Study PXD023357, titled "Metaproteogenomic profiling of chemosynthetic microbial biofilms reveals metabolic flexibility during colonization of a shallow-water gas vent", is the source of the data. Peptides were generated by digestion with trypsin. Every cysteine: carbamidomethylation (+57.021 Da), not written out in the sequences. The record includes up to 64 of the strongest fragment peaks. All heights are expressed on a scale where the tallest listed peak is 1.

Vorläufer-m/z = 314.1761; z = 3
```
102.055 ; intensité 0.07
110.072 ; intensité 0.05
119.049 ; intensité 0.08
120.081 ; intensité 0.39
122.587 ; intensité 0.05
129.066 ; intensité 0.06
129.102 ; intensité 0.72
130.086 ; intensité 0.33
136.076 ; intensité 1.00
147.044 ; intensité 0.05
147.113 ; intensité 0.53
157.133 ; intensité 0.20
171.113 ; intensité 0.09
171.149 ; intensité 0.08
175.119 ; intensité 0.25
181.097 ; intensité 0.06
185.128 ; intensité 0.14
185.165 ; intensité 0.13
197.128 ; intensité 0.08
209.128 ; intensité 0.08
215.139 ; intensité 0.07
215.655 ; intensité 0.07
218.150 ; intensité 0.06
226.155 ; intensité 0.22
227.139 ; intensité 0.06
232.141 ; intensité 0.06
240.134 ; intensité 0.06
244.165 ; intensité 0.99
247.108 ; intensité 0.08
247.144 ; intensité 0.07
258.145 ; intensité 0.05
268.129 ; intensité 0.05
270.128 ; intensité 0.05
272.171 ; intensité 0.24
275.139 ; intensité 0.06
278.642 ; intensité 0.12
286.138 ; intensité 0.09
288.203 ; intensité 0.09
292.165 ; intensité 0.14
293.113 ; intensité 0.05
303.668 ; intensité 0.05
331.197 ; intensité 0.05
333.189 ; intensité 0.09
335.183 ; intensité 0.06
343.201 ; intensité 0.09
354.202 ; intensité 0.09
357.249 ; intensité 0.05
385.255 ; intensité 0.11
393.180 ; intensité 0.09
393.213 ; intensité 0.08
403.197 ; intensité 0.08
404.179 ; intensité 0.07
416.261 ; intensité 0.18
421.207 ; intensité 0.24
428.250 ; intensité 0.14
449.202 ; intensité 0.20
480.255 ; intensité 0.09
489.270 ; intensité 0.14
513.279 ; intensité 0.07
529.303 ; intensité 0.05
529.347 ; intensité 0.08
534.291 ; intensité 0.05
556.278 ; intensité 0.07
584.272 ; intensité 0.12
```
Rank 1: YKEYLPK, 95%
Modifications: none
Matched intensity: 54%
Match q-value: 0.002
Residues whose order the peaks leave open: Y1-K2
Assigned peaks:
102.055	E immonium
122.587	y2^2+
129.102	y1-H2O
130.086	y1-NH3
136.076	Y immonium
147.113	y1
226.155	y2-H2O
227.139	y2-NH3
240.134	int(KE-H2O)
244.165	y2
258.145	int(KE)
275.139	b2-NH3
292.165	b2
293.113	int(EY)
357.249	y3
393.213	a3
403.197	b3-H2O
404.179	b3-NH3
421.207	b3
534.291	int(KEYL)
556.278	a4
584.272	b4